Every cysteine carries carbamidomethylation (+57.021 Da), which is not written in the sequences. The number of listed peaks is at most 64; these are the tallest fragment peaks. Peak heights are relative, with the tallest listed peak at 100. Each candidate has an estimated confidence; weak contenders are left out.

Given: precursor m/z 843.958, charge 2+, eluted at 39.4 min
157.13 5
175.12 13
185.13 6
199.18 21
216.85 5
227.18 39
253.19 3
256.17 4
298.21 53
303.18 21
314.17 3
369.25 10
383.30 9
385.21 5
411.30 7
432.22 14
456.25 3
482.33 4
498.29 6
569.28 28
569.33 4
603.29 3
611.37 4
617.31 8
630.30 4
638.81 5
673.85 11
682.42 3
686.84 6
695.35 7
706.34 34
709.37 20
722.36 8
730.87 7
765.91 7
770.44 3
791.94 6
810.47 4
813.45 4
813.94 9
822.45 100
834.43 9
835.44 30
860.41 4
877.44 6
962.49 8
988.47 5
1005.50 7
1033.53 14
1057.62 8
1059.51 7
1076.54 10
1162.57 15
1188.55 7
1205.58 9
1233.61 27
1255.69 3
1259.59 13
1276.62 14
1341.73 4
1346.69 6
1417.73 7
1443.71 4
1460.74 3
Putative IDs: no confident match

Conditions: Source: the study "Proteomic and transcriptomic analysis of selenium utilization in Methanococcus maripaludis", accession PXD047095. The sample originates from Methanococcus maripaludis. Experimental condition: strain: JJ (DSM 2067); genome: CP026606; material: cells; medium: McSe medium. The peptides come from proteins digested with trypsin. Precursors were fragmented using HCD; instrument: Q Exactive.